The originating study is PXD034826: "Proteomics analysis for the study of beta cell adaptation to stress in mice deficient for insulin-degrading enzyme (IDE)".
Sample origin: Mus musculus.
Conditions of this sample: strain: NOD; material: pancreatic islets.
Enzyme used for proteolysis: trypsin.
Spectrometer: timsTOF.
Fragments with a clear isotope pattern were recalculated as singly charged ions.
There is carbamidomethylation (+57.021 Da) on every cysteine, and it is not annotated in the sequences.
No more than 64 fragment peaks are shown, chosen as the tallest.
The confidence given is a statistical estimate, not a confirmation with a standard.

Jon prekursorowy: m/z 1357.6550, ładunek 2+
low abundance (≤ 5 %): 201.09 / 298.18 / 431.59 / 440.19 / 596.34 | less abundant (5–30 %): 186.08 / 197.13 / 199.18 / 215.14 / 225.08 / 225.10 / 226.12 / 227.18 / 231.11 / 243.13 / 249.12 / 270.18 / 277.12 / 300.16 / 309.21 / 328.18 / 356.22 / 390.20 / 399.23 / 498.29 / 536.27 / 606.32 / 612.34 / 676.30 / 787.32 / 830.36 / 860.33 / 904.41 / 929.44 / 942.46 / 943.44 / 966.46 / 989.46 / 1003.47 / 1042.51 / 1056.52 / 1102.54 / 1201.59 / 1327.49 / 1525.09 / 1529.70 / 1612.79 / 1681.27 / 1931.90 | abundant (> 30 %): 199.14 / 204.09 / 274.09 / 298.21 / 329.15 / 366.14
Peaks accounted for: b2 199.14, internal-VVA 270.18, b3 298.21, internal-VAE 300.16, y2 329.15, internal-LIE 356.22, internal-VVAE 399.23, b5 498.29, b6 612.34, b17++ 966.46, b9 989.46, b10 1102.54, b11 1201.59, y13 1612.79, b17 1931.90
Plausible peptides:
1) VVVAENFDDIVNEEDKDVLIEFY	0.90
Mods: none | Molecular formula: C123H184N26O43 | Precursor error: -2.1 ppm | Matched intensity: 34% | Backbone bonds with an ion: 9 of 22 | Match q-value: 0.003 | Protein: Protein disulfide-isomerase A3 (Pdia3, P27773) | Residues: 380-402 | Observed mass: 2713.295 Da | Residues whose order the peaks leave open: A4-E5, F7-D9, N12-D17, V18-E21, F22-Y23